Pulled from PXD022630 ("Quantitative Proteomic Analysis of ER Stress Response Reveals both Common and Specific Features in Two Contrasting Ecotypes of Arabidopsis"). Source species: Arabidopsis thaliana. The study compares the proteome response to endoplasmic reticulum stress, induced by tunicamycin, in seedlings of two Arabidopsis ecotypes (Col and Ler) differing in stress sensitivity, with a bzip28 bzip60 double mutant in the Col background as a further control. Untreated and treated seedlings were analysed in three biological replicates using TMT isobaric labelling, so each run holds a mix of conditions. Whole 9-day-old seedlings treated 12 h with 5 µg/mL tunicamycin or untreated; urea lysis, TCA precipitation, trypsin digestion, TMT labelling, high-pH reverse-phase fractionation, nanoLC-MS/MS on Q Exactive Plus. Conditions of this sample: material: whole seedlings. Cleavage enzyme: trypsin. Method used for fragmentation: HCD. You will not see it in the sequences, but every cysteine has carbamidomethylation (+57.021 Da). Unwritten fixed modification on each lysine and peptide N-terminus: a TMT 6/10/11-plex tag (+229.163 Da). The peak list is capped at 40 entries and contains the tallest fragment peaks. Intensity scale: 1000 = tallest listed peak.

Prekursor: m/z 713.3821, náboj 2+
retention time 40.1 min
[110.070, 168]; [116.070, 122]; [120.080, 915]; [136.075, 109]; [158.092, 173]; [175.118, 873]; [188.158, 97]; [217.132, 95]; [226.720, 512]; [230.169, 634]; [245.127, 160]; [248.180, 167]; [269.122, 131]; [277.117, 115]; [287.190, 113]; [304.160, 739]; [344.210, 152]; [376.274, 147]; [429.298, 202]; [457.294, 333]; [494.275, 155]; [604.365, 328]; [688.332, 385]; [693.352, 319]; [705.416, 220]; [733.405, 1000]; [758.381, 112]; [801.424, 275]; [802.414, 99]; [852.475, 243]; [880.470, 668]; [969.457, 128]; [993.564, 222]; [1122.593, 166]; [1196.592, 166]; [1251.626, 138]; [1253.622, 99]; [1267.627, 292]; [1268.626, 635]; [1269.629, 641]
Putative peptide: GGLFEFIEER (prob. 0.99)
Modified residues: only the fixed ones
Chemical formula: C63[13C]4H101N14[15N]O19
Precursor error: -0.4 ppm
Cleavages seen: 9 of 9
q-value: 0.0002
Observed mass: 1424.750 Da
Residues whose order the peaks leave open: none
Peaks accounted for:
b(5)	733.41
imm(F)	120.08
y(1)	175.12
y(2)	304.16
b(6)	880.47
tag ion	230.17
b(3)	457.29
b(4)	604.37
y(5)	693.35
a(6)	852.48
b(7)	993.56
a(5)	705.42
a(3)	429.30
y(1)-NH3	158.09
b(8)	1122.59
b(2)	344.21
b(9)	1251.63
y(7)	969.46
FE internal	277.12
b(1)	287.19